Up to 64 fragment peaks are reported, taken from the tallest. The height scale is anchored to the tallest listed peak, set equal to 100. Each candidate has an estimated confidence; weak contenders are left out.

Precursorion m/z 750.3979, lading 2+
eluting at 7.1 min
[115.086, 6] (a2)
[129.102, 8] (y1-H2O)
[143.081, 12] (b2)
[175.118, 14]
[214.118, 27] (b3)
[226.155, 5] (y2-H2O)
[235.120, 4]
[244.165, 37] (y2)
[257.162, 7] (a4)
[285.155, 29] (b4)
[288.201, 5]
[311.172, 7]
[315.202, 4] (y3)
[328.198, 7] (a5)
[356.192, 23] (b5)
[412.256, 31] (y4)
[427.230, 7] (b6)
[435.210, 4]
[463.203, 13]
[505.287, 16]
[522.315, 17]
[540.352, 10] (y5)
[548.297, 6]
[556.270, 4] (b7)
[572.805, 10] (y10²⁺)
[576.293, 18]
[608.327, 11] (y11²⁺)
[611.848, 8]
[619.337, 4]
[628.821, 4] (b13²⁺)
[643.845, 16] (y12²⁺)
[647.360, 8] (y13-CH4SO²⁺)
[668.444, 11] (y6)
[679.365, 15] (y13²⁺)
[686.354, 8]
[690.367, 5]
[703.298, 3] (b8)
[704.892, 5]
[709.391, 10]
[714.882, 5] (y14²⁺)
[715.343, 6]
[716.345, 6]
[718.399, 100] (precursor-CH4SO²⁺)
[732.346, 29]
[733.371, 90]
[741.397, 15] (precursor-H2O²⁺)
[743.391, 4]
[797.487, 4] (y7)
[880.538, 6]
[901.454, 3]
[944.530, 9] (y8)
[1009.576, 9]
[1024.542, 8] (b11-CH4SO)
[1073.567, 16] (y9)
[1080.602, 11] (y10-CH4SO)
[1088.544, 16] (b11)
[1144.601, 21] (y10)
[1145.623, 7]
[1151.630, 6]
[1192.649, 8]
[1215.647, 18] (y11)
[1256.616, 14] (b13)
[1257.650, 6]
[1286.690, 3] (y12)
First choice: AAAAAAEM[+15.9949]EKKPAPK
Reliability: 0.99
Mods: oxidation on M8
Monoisotopic mass: 1498.7814 Da
Explained intensity: 62%
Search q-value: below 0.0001
Observed mass: 1498.781 Da

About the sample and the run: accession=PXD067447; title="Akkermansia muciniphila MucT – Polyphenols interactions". Source organism: Akkermansia muciniphila ATCC BAA-835. The sample: strain: MucT (ATCC BAA-835); material: cells; medium: basal medium; treatment: vehicle control; time: 21 h. The enzyme used for digestion was trypsin. Fragmentation: HCD; instrument: Orbitrap Exploris 480.